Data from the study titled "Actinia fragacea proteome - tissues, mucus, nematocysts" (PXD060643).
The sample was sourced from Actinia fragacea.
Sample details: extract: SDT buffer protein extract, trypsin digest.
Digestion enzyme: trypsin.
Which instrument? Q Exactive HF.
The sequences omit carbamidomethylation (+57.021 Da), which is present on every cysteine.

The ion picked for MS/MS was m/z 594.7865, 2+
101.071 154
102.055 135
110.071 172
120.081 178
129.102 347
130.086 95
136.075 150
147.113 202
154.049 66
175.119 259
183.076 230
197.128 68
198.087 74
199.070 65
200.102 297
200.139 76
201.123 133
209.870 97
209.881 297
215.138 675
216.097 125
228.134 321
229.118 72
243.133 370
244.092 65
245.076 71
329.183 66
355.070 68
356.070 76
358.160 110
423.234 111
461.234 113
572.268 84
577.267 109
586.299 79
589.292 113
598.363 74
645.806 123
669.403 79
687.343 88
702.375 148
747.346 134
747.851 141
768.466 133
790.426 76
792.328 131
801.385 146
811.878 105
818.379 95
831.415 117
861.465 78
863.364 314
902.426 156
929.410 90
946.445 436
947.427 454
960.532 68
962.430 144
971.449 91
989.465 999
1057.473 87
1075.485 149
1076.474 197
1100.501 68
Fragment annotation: 147.113 (y1), 461.234 (y4), 589.292 (y5), 702.375 (y6), 831.415 (y7), 946.445 (y8), 1075.485 (y9), 243.133 (b2), 358.160 (b3), 129.102 (y1-H2O), 130.086 (y1-NH3), 200.139 (y2-H2O), 201.123 (y2-NH3), 329.183 (y3-H2O), 572.268 (y5-NH3), 929.410 (y8-NH3), 1057.473 (y9-H2O), 215.138 (a2), 101.071 (imm. Q), 102.055 (imm. E)
Interpretation: LEDELQNEAK (0.90)
Modified residues: none
Chemical formula: C49H81N13O21
Calculated monoisotopic mass: 1187.5670 Da
Matched intensity: 35%
Bond coverage: 7 of 9
Peptide ends: one end was not made by the enzyme
Order taken from the database: N7-A9